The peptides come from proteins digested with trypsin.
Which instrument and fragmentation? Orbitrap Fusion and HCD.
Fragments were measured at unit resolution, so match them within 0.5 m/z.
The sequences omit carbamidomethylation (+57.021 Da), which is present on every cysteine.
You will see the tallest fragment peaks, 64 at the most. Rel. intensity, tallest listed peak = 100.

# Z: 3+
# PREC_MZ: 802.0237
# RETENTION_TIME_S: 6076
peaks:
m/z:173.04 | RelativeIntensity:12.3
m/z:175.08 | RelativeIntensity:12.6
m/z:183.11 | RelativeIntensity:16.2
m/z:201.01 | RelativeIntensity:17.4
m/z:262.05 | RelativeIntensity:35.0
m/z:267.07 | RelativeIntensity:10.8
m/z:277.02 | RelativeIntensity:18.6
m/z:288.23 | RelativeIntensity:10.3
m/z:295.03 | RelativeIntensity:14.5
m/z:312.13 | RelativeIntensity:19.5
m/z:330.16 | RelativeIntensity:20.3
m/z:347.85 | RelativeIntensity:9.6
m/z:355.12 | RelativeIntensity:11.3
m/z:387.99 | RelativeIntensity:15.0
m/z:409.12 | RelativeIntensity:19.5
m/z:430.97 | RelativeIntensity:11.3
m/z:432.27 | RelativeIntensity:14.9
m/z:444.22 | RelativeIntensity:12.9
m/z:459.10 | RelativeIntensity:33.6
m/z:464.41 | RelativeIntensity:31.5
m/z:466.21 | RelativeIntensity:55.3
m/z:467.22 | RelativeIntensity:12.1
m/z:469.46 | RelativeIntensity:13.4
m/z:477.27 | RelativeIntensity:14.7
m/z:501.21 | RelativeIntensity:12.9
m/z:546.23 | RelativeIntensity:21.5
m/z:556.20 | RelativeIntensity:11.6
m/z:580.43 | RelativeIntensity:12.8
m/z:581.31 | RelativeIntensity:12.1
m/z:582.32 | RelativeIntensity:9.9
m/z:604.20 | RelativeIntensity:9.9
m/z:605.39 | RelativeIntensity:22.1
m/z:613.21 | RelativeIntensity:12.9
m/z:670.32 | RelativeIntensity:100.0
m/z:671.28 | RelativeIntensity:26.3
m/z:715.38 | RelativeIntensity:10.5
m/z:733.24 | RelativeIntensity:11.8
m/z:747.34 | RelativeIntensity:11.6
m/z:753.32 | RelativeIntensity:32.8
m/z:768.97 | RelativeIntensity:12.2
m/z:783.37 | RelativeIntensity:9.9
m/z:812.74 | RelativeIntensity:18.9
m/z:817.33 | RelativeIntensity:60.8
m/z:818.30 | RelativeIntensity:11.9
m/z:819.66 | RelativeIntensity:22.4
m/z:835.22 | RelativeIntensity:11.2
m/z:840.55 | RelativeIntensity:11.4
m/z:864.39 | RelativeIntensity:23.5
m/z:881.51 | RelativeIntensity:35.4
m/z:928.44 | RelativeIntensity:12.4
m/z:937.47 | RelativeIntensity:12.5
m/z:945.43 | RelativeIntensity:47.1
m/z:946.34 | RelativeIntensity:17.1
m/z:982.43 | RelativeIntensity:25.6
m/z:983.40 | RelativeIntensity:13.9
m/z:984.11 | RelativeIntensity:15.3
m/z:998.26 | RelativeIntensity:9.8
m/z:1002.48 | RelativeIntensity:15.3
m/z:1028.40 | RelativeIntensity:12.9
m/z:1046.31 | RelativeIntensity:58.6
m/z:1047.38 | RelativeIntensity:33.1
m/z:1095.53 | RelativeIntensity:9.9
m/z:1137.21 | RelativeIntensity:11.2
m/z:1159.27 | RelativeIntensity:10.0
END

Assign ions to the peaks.
175.08 is y1 +R; 262.05 is y2 +S; 466.21 is y4 +GF; 613.21 is y5 +F; 670.32 is y6 +G; 817.33 is y7 +M(ox); 945.43 is y8 +Q; 1046.31 is y9 +T; 580.43 is y10++ +L; 201.01 is b2 +EA; 330.16 is b3 +E; 477.27 is b4 +F; 1028.40 is y9-H2O; 312.13 is b3-H2O; 459.10 is b4-H2O; 173.04 is a2; 409.12 is y3 or y7++; 467.22 is y4 isotope; 671.28 is y6 isotope; 818.30 is y7 isotope; 946.34 is y8 isotope; 1047.38 is y9 isotope

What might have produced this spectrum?
EAEFFSFGTNDLTQM(ox)GFGFSR
Match probability: 99%

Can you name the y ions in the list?
y1, y2, y4, y5, y6, y7, y8, y9 and y10.

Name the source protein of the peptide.
Pyruvate, phosphate dikinase (ppdK, D6GPQ7), residues 758 to 778.

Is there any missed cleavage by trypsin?
There are none.